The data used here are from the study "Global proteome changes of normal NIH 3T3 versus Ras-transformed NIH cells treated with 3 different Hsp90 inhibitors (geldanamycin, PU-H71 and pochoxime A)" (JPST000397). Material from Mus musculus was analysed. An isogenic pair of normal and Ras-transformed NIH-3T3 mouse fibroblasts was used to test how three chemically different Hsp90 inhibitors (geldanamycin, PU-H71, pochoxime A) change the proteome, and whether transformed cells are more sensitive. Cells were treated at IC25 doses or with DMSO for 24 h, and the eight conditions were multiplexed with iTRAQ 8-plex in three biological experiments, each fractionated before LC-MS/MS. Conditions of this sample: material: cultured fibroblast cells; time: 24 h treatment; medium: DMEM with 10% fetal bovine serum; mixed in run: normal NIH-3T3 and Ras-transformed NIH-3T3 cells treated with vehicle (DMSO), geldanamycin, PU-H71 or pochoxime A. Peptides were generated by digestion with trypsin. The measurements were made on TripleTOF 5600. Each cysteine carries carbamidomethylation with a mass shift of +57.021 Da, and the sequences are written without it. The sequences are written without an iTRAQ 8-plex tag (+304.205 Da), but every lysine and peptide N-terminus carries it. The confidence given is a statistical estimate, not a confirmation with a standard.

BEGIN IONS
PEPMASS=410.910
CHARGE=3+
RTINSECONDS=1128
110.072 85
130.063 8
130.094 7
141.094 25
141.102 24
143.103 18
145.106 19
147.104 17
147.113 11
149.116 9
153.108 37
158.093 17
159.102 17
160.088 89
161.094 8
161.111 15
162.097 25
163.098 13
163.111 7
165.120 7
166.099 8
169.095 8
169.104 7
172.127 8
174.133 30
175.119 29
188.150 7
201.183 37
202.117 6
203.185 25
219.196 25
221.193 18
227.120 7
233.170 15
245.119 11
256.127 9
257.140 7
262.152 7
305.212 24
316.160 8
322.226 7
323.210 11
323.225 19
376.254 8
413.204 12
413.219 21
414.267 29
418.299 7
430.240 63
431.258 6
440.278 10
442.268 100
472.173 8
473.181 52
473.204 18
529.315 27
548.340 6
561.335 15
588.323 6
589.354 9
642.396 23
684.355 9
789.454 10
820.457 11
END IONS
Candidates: {"HFIVPASR": "99%"}
Molecular formula: C50[13C]7H91N16[15N]O13
Cleavages seen: 6 of 7
From protein: Centromere protein V (Cenpv, Q9CXS4)
Residues: 161-168
Protein's organism: Mus musculus
Residues the ladder does not order: P5-A6
What each peak is: 175.119 [y1], 262.152 [y2], 430.240 [y4], 529.315 [y5], 642.396 [y6], 789.454 [y7], 442.268 [b1], 158.093 [y1-NH3], 316.160 [y3-NH3], 413.219 [y4-NH3], 561.335 [a2], 256.127 [int. PAS], 110.072 [imm(H)], 305.212 [intact tag]